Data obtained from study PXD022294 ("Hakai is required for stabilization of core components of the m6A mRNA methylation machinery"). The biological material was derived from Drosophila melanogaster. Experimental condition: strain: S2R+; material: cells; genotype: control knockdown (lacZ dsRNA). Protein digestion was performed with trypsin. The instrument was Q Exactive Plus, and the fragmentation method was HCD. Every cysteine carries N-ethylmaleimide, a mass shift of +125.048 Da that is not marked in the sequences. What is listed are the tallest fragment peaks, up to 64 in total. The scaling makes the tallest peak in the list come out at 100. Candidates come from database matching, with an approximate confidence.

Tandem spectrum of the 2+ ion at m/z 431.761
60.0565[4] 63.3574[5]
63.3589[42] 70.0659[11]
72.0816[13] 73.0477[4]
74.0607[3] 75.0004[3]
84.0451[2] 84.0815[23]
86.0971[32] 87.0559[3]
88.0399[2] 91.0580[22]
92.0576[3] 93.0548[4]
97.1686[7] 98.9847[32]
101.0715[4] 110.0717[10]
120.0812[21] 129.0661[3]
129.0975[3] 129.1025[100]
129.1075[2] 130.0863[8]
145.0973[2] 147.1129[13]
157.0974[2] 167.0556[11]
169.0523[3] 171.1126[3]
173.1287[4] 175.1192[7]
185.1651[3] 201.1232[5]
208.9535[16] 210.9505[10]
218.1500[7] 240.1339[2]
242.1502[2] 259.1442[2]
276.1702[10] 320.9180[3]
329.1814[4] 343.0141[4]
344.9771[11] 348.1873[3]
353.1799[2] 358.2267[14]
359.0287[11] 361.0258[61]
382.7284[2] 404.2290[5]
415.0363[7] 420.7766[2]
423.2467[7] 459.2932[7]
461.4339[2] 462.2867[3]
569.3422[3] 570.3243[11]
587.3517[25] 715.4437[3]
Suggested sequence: FKQLQAK
How sure: near certain
Not ruled out: none close
Modified residues: none
Theoretical neutral mass: 861.5072 Da
Explained intensity: 46%
Source protein: E3 ubiquitin-protein ligase UBR1 (Ubr1, Q9VX91)
Residues: 1000-1006
Order not shown by the fragments: L4-Q5
Peaks accounted for:
84.0451,imm(Q-17)
84.0815,imm(K-17)
86.0971,imm(L/I)
101.0715,imm(Q)
120.0812,imm(F)
129.1025,y1-18
130.0863,y1-17
147.1129,y1
201.1232,y2-17
218.1500,y2
259.1442,b2-17
276.1702,b2
329.1814,y3-17
358.2267,y6^2+
404.2290,b3
423.2467,parent-17^2+
459.2932,y4
570.3243,y5-17
587.3517,y5
715.4437,y6